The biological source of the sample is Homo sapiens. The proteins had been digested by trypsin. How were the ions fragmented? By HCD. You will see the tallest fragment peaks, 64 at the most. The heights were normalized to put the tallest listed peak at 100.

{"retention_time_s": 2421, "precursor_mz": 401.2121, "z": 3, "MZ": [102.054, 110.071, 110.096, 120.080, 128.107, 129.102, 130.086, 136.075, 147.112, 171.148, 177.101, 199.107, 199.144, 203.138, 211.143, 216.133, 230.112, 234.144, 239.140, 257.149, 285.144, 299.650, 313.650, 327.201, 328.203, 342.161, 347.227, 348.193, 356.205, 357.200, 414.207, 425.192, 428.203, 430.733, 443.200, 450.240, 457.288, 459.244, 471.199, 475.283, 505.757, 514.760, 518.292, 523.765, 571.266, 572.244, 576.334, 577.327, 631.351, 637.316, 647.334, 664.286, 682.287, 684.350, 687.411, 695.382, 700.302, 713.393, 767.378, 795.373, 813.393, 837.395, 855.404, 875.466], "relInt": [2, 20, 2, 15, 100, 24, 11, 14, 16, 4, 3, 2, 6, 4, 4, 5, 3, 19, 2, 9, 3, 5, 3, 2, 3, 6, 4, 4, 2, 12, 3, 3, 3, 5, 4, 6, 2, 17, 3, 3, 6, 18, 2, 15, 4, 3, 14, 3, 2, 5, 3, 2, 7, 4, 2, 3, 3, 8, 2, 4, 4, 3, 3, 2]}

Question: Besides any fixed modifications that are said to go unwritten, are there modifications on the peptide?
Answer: Yes, this peptide carries acetylation on the N-terminus.

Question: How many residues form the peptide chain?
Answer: Residue count: 10.

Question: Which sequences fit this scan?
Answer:
- (+42.01)-LEGFHTQISK | 99%

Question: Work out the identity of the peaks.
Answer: 102.054 imm. E, 110.071 imm. H, 120.080 imm. F, 128.107 a1, 129.102 y1-18, 130.086 y1-17, 147.112 y1, 216.133 y2-18, 230.112 TQ internal, 234.144 y2, 257.149 a2, 285.144 b2, 313.650 b5(2+), 342.161 b3, 347.227 y3, 348.193 y6-18(2+), 357.200 y6(2+), 428.203 b7(2+), 430.733 y7(2+), 443.200 GFHT internal, 450.240 y8-18(2+), 459.244 y8(2+), 471.199 EGFH internal, 475.283 y4, 514.760 y9-18(2+), 523.765 y9(2+), 576.334 y5, 695.382 y6-18, 713.393 y6, 837.395 b7-18, 855.404 b7

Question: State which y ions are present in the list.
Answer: y1, y2, y3, y4, y5, y6, y7, y8 and y9.

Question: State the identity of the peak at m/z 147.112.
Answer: At m/z 147.112 the ion is y1, which denotes the last residue (K), charge 1+.

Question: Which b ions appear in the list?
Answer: b2, b3, b5 and b7.

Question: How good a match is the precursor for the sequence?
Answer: The calculated m/z equals 401.2119; accordingly, the error equals +0.5 ppm.